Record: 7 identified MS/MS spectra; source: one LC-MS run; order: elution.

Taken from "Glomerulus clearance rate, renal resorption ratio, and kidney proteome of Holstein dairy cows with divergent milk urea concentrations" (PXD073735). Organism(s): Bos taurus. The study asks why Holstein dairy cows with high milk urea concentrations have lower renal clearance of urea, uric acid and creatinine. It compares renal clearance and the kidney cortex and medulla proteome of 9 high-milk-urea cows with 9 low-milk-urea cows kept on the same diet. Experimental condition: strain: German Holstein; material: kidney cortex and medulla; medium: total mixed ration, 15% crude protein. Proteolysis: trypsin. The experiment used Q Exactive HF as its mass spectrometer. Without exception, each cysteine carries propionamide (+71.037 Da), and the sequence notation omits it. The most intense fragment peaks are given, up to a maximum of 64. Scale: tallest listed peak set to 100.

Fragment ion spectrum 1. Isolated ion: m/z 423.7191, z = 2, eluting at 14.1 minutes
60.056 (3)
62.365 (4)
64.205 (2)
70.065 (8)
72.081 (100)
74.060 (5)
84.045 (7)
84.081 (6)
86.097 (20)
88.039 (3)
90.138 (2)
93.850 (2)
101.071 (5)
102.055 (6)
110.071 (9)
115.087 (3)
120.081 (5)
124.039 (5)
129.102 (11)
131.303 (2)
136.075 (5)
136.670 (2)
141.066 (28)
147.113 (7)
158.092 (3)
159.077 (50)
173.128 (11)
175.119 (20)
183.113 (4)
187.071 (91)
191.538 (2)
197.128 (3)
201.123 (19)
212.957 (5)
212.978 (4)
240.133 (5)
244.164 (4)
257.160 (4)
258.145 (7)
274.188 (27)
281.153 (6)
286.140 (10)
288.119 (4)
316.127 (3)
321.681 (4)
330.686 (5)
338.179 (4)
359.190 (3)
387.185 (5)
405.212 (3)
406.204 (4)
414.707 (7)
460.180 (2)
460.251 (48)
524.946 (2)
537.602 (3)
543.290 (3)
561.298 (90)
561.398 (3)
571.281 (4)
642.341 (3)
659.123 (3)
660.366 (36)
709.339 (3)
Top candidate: GEVTGEVR
P(correct): 0.99
Explained intensity: 74% | Residues whose order the peaks leave open: G1-E2, G5-E6
Ions assigned: 175.119 is y1; 274.188 is y2; 460.251 is y4; 561.298 is y5; 281.153 is y5^2; 660.366 is y6; 330.686 is y6^2; 187.071 is b2; 286.140 is b3; 387.185 is b4; 158.092 is y1-NH3; 257.160 is y2-NH3; 543.290 is y5-H2O; 321.681 is y6-H2O^2; 159.077 is a2; 258.145 is a3; 359.190 is a4; 173.128 is internal VT-CO; 183.113 is internal VT-H2O; 201.123 is internal VT; 288.119 is internal TGE; 72.081 is V immonium; 74.060 is T immonium; 84.045 is E-H2O immonium; 102.055 is E immonium

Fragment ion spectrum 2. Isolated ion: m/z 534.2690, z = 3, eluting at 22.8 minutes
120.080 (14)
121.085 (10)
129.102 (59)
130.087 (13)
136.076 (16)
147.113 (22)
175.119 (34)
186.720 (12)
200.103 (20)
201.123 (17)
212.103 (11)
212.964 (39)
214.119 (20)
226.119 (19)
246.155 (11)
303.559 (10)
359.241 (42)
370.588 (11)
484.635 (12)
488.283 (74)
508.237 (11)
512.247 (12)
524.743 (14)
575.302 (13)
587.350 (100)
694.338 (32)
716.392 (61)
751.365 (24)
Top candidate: VNKDGENQEVEIAR
P(correct): 0.99
Explained intensity: 54% | Residues whose order the peaks leave open: K3-Q8
Ions assigned: 175.119 is y1; 246.155 is y2; 359.241 is y3; 488.283 is y4; 587.350 is y5; 716.392 is y6; 694.338 is y12^2; 751.365 is y13^2; 214.119 is b2

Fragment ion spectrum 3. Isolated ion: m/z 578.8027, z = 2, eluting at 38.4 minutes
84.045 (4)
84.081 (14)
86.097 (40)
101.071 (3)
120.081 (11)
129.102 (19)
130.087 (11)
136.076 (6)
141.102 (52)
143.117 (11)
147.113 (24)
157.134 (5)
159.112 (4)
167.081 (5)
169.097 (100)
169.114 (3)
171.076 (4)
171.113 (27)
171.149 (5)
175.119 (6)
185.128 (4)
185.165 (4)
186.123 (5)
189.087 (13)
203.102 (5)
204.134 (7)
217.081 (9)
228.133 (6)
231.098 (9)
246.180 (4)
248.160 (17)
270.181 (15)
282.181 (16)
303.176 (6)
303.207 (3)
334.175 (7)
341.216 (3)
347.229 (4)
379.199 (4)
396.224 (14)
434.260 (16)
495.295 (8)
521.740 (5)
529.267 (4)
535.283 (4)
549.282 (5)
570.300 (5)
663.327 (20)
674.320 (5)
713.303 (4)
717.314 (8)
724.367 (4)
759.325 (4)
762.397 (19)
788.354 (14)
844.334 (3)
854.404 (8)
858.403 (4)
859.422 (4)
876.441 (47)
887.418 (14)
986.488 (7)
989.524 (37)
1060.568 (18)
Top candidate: VAVYDYIWK
P(correct): 0.99
Explained intensity: 26% | Residues whose order the peaks leave open: D5-W8
Ions assigned: 147.113 is y1; 724.367 is y5; 887.418 is y6; 986.488 is y7; 529.267 is y8^2; 171.113 is b2; 270.181 is b3; 129.102 is y1-H2O; 130.087 is y1-NH3; 143.117 is a2; 334.175 is internal AVY; 84.081 is K-NH3 immonium; 86.097 is L/I immonium; 136.076 is Y immonium

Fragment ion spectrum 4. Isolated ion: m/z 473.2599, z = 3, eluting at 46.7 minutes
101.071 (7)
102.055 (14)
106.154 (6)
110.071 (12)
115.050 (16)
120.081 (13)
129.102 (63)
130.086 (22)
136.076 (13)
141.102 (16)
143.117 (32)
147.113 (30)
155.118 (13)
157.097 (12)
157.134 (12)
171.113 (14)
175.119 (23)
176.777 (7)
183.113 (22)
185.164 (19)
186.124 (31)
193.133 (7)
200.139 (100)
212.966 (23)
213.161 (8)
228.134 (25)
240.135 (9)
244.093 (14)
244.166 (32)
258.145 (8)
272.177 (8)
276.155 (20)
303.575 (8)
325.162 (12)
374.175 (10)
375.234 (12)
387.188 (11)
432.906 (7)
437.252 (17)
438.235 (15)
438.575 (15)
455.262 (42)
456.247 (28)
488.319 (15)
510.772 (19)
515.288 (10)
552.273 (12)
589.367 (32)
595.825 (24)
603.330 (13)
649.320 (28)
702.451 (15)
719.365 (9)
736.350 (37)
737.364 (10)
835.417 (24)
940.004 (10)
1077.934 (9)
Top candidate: NLGIGKVSPFEEK
P(correct): 0.99
Explained intensity: 56% | Residues whose order the peaks leave open: N1-L2, G3-I4, F10-E11
Ions assigned: 147.113 is y1; 276.155 is y2; 552.273 is y4; 649.320 is y5; 325.162 is y5^2; 736.350 is y6; 835.417 is y7; 510.772 is y9^2; 595.825 is y11^2; 228.134 is b2; 455.262 is b5; 129.102 is y1-H2O; 130.086 is y1-NH3; 258.145 is y2-H2O; 387.188 is y3-H2O; 437.252 is b5-H2O; 438.235 is b5-NH3; 200.139 is a2; 143.117 is internal LG-CO; 171.113 is internal LG; 186.124 is internal GK; 102.055 is E immonium; 120.081 is F immonium
Probable co-eluting peptide: GGELTISLR, charge 2, m/z 473.27; its peaks: 115.050 is b2; 175.119 is y1; 244.093 is b3; 375.234 is y3; 488.319 is y4; 589.367 is y5; 702.451 is y6

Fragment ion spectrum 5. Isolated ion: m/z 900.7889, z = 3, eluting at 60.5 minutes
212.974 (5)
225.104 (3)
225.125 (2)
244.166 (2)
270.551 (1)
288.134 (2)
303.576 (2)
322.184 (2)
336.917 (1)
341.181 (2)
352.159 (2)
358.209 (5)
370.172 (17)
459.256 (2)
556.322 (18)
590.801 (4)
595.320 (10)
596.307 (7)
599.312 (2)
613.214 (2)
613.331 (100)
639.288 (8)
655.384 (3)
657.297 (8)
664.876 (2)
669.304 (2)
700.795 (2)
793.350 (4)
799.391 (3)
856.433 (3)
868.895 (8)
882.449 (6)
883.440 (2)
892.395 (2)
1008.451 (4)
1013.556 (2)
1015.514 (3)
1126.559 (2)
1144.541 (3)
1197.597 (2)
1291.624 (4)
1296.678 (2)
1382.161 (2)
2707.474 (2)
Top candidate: KVGWNSQPTQAVIFEDCAVPVANR
P(correct): 0.90
Explained intensity: 17% | Residues whose order the peaks leave open: K1-Q10, D16-A18, P20-R24
Ions assigned: 556.322 is y5; 655.384 is y6; 1015.514 is y9; 1144.541 is y10; 1291.624 is y11; 1126.559 is b10; 1197.597 is b11; 599.312 is b11^2; 1296.678 is b12; 883.440 is y8-NH3; 590.801 is b11-NH3^2

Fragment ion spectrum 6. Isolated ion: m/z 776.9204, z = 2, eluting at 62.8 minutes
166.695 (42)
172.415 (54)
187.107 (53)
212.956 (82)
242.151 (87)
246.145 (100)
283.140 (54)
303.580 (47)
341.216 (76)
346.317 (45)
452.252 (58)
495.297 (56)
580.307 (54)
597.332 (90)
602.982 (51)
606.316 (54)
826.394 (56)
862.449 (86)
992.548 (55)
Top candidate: QVLQQPGQLVDTNL
P(correct): 0.90
Explained intensity: 55% | Residues whose order the peaks leave open: Q1-L3, P6-L9, V10-T12, N13-L14
Ions assigned: 246.145 is y2; 341.216 is b3; 597.332 is b5; 992.548 is b9; 452.252 is b4-NH3; 580.307 is b5-NH3; 862.449 is b8-NH3; 242.151 is internal LQ; 283.140 is internal QPG

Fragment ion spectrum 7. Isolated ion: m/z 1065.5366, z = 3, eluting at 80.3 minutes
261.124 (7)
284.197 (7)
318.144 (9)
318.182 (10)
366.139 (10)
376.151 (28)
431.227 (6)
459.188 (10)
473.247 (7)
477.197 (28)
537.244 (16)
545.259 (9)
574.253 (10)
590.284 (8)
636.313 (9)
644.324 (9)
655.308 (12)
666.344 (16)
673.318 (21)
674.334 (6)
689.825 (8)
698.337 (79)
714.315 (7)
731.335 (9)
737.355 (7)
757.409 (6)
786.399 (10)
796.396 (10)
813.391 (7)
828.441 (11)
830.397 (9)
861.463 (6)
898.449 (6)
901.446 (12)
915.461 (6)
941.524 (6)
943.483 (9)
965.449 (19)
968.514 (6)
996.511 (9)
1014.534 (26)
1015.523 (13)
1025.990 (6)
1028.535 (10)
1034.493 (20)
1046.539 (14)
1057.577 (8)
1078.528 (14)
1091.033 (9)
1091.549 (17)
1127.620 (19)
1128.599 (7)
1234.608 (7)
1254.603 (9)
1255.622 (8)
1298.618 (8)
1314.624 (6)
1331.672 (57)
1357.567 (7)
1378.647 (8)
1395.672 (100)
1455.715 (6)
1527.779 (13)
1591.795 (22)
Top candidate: WTDTQVVLALPYDTPVPGYLNNTVNTM[Oxidation]R
P(correct): 0.90
Explained intensity: 70% | Residues whose order the peaks leave open: W1-V6, P11-T14, P15-V16, G18-Y19, N25-R28
Ions assigned: 537.244 is y4; 636.313 is y5; 737.355 is y6; 965.449 is y8; 1078.528 is y9; 1298.618 is y11; 1395.672 is y12; 698.337 is y12^2; 1591.795 is y14; 796.396 is y14^2; 1034.493 is y18^2; 1091.033 is y19^2; 731.335 is b6; 830.397 is b7; 943.483 is b8; 1014.534 is b9; 1127.620 is b10; 473.247 is y4-CH4SO; 901.446 is y8-CH4SO; 1331.672 is y12-CH4SO; 1378.647 is y12-NH3; 689.825 is y12-NH3^2; 1025.990 is y18-NH3^2; 714.315 is b6-NH3; 813.391 is b7-NH3; 996.511 is b9-H2O; 261.124 is internal PY; 284.197 is internal VLA; 318.144 is internal PGY; 376.151 is internal PYD; 431.227 is internal PGYL; 477.197 is internal PYDT; 574.253 is internal PYDTP; 673.318 is internal PYDTPV